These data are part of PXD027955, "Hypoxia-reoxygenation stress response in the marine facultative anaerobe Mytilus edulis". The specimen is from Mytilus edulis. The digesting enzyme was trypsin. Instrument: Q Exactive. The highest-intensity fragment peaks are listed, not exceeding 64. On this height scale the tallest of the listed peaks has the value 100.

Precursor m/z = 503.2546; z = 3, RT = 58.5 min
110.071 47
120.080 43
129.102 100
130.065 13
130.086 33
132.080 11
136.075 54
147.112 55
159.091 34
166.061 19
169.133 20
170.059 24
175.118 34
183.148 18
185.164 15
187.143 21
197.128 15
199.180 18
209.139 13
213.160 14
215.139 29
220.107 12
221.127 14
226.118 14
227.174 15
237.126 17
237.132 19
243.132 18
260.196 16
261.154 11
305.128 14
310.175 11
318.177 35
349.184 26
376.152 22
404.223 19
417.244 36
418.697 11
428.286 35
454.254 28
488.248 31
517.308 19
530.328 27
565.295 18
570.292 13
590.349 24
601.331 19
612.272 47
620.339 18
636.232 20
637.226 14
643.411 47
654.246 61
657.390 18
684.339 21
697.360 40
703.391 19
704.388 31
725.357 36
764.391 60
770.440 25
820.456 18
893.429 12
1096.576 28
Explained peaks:
- y(1)-H2O, 129.102
- y(1)-NH3, 130.086
- imm(Y), 136.075
- y(1), 147.112
- y(2), 260.196
- y(4), 570.292
- b(6), 612.272
- y(5)-CH4SO, 620.339
- y(5), 684.339
- a(7), 697.360
- b(7), 725.357
Peptide call: GPRDEGIVNYM[Oxidation]IK [confident, 99%]
Mass error: -5.4 ppm; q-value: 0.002; Protein match: Protein disulfide-isomerase (MEDL_18638, A0A8S3RB33); Species: Mytilus edulis; Precursor neutral mass: 1506.742 Da